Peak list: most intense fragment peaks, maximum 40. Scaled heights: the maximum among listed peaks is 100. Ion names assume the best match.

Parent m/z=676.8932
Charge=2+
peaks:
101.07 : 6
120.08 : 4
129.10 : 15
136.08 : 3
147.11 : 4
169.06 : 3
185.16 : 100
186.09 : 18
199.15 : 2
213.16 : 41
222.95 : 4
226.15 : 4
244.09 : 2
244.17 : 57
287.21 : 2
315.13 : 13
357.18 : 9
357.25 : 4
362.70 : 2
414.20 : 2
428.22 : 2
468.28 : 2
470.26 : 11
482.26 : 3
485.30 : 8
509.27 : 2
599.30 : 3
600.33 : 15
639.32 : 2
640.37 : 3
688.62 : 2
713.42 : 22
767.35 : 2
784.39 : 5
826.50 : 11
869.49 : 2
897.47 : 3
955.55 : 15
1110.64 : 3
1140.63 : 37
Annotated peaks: 147.11 (y1+ +K); 244.17 (y2+ +P); 357.25 (y3+ +I); 485.30 (y4+ +Q); 600.33 (y5+ +D); 713.42 (y6+ +I); 826.50 (y7+ +I); 955.55 (y8+ +E); 1140.63 (y10+ +GQ); 213.16 (b2+ +LV); 640.37 (b6+); 129.10 (y1-H2O+); 226.15 (y2-H2O+); 468.28 (y4-NH3+); 509.27 (b5-H2O+); 185.16 (a2+); 186.09 (internal GQ); 244.09 (internal DQ); 315.13 (internal GQE); 357.18 (internal IDQ); 414.20 (internal VGQE); 428.22 (internal GQEI); 470.26 (internal IIDQ); 101.07 (imm(Q))
Hits:
- LVGQEIIDQIPK (prob. 0.99)
Calculated monoisotopic mass: 1351.7711 Da | Precursor mass error: +0.5 ppm | Intensity explained: 90% | Bond coverage: 9 of 11 | Protein: uroporphyrinogen-III C-methyltransferase (NVIE_027750, A0A060HUE4) | Taxon: Nitrososphaera viennensis

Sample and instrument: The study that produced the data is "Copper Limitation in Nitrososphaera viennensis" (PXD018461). Material from Nitrososphaera viennensis EN76 was analysed. The proteins had been digested by trypsin. Measurements were performed with Q Exactive Plus as the instrument. Fragment m/z values are singly charged equivalents where a charge could be assigned, and as recorded otherwise.